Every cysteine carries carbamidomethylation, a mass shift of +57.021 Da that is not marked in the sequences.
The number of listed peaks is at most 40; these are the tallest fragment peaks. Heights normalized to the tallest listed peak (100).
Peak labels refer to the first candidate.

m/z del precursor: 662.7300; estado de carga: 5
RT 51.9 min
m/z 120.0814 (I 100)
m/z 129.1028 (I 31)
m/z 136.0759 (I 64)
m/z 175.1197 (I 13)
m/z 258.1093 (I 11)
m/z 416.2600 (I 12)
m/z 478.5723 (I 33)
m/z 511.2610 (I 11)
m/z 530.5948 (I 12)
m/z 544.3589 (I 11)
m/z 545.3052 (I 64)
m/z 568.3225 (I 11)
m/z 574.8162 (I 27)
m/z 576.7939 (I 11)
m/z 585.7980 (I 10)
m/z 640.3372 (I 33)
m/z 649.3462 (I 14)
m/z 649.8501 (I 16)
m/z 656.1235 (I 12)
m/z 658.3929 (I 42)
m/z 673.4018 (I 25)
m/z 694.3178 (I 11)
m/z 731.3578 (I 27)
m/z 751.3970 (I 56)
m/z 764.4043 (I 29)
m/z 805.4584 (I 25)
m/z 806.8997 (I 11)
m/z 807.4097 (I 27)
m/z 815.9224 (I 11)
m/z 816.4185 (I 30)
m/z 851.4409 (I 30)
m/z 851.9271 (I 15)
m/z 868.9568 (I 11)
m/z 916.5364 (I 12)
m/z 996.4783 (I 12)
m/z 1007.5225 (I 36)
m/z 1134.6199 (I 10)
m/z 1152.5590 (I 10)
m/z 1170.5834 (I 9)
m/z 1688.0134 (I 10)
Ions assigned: 544.3589 y4; 673.4018 y5 +E; 1134.6199 y9; 649.3462 y10²⁺ +Y; 751.3970 y12²⁺ +GF; 815.9224 y13²⁺ +E; 851.4409 y14²⁺ +A; 129.1028 y1-H2O; 916.5364 y7-NH3; 640.3372 y10-H2O²⁺; 806.8997 y13-H2O²⁺; 807.4097 y13-NH3²⁺; 258.1093 int EQ; 120.0814 F immonium; 136.0759 Y immonium; 649.8501 y10²⁺ isotope
Assignment: [Acetyl]-GNKPDFHLAMPTEQAEGFYNSFLEQLRK (good)
Modified residues: acetylation on the N-terminus | Calculated mass: 3308.5924 Da | Taxon: Homo sapiens | Neutral mass: 3308.614 Da

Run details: Biological source: Homo sapiens. The digestion used trypsin. Frag. method: HCD.